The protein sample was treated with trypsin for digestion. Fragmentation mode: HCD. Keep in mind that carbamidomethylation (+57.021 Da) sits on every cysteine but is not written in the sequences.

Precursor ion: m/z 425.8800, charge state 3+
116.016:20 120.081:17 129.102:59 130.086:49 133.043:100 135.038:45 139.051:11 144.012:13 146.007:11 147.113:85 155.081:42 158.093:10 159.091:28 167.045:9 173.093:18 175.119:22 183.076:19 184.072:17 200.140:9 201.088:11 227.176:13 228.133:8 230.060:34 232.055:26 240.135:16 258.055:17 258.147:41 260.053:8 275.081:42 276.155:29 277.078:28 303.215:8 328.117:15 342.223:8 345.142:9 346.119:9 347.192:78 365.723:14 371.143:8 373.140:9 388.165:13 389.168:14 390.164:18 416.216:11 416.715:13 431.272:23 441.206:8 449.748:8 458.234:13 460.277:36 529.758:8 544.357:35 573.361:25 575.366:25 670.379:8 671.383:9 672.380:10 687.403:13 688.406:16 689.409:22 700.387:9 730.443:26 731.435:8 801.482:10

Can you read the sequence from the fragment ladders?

Precursor neutral mass is 1274.618 Da (m/z 425.8800, charge state 3+).

y series from the C-terminal end, starting value H2O + H+ (19.018):
y1 175.119: +156.101 = R
y2 303.215: +128.096 = K
y3 431.272: +128.057 = Q
y4 544.357: +113.085 = L/I
y5 730.443: +186.086 = W
y6 801.482: +71.039 = A
The gap from the last y ion to the whole peptide (MH+) is 474.14, which corresponds to a gap of unknown composition

That gives [474.14 Da]AWLQKR; these steps do not settle the rest. I and L are not distinguished.

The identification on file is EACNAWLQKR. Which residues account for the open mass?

Gap 474.14 -> EAC[+57.0215]N (474.153)
Total: 1274.619 Da calculated, 1274.618 Da from the precursor.

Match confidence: 99%
Peak annotations: 133.043 is immonium C(cam), 544.357 is y4, 159.091 is immonium W, 730.443 is y5, 431.272 is y3, 175.119 is y1, 183.076 is b2-H2O, 173.093 is a2, 365.723 is y5++, 201.088 is b2, 158.093 is y1-NH3, 801.482 is y6, 449.748 is y7-NH3++, 303.215 is y2, 529.758 is y8-NH3++